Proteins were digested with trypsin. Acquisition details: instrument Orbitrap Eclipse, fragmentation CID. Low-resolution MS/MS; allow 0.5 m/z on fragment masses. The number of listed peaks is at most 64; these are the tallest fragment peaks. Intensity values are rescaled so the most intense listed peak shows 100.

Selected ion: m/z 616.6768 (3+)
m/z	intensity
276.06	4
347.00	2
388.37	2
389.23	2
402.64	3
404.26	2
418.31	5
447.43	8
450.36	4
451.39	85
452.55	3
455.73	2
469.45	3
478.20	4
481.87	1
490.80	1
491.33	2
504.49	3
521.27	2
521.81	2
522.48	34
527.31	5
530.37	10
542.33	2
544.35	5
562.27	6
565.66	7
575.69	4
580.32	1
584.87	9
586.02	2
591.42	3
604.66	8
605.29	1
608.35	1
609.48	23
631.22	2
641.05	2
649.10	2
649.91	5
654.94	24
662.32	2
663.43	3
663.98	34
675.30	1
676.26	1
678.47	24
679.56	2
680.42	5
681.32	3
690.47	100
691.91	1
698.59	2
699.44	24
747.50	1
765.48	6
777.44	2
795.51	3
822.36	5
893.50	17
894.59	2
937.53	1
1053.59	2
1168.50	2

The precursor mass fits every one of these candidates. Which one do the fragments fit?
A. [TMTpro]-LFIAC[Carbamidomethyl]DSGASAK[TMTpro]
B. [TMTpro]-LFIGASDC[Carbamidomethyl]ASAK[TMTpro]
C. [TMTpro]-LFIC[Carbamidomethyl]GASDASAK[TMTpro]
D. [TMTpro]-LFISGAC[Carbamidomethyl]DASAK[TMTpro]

Answer: D ([TMTpro]-LFISGAC[Carbamidomethyl]DASAK[TMTpro]). The b and y ions that match come to 9 for A, 12 for B, 11 for C and 16 for D.

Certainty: confident
Matched peaks: 451.39 -> y1, 522.48 -> y2, 609.48 -> y3, 680.42 -> y4, 795.51 -> y5, 478.20 -> y6 2+, 542.33 -> y8 2+, 418.31 -> b1, 678.47 -> b3, 765.48 -> b4, 822.36 -> b5, 893.50 -> b6, 447.43 -> b6 2+, 1053.59 -> b7, 527.31 -> b7 2+, 584.87 -> b8 2+, 663.98 -> b10 2+, 699.44 -> b11 2+, 591.42 -> y3-H2O, 663.43 -> y4-NH3, 777.44 -> y5-H2O, 654.94 -> b10-H2O 2+, 690.47 -> b11-H2O 2+, 452.55 -> y1 isotope, 679.56 -> b3 isotope, 894.59 -> b6 isotope